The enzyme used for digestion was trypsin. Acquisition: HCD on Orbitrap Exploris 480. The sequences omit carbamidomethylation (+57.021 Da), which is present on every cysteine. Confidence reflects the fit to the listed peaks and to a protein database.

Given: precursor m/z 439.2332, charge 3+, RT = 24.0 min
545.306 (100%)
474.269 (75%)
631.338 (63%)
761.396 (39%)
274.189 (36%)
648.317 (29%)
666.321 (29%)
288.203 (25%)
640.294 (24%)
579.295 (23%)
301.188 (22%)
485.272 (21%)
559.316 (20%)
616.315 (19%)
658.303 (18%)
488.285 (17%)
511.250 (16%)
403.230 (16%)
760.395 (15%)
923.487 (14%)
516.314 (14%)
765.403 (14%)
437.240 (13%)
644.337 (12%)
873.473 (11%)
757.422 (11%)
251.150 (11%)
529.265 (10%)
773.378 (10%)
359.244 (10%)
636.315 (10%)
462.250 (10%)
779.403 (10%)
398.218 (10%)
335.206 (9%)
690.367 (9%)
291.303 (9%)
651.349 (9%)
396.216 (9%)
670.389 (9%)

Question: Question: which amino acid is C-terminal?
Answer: Arginine, written R.

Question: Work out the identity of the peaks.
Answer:
m/z 545.306: y5
m/z 474.269: y4
m/z 274.189: y2
m/z 640.294: b6-H2O
m/z 658.303: b6
m/z 511.250: b5-H2O
m/z 403.230: y3
m/z 529.265: b5

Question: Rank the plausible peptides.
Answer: QLTADELAAEVR
Match confidence: high
Probably mixed in: SADRLTLAELAR/3 at m/z 439.25, with y3 359.244, y4 488.285, b6 644.337, b7 757.422